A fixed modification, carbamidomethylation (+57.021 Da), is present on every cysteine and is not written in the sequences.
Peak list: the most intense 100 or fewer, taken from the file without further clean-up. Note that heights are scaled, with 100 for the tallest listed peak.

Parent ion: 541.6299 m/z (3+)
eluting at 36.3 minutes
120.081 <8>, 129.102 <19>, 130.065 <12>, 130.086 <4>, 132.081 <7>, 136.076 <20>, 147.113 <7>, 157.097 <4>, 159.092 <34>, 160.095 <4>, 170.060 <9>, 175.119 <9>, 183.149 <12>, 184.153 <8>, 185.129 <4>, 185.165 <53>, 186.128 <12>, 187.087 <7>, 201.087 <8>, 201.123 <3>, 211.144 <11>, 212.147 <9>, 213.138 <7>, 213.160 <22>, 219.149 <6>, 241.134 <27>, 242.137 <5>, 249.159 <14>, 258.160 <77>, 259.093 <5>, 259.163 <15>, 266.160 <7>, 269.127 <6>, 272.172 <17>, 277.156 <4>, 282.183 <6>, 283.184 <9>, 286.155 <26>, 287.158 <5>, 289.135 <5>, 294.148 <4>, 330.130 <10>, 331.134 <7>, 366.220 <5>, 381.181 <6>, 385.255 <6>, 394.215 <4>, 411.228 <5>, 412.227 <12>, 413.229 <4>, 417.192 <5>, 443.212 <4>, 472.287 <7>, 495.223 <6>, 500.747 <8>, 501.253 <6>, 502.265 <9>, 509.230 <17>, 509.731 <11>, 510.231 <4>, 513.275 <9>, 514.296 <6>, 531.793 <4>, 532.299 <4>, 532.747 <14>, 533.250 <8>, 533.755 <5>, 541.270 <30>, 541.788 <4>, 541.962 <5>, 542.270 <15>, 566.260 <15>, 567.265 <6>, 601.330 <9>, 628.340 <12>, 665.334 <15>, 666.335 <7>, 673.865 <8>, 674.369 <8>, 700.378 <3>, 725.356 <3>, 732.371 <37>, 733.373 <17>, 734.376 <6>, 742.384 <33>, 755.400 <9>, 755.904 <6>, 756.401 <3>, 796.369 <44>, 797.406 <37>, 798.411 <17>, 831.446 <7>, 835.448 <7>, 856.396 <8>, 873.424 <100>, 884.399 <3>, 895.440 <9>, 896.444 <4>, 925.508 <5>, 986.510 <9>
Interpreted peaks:
175.12 → y1
700.38 → y8
925.51 → y10
531.79 → y11 2+
673.87 → y14 2+
755.40 → y15 2+
277.16 → b2
249.16 → a2
136.08 → imm Y
532.30 → y11 2+ M+1
674.37 → y14 2+ M+1
755.90 → y15 2+ M+1
756.40 → y15 2+ M+2
Possible peptides:
1) IYNGIHKPSGGGVPAR - 55%
2) other - 45%
Measured neutral mass: 1621.868 Da

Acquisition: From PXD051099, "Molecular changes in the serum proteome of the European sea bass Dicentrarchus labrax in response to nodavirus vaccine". Organism: Dicentrarchus labrax. Recorded for this sample: material: blood serum. Cleavage enzyme: trypsin. These spectra were measured on Orbitrap Exploris 480.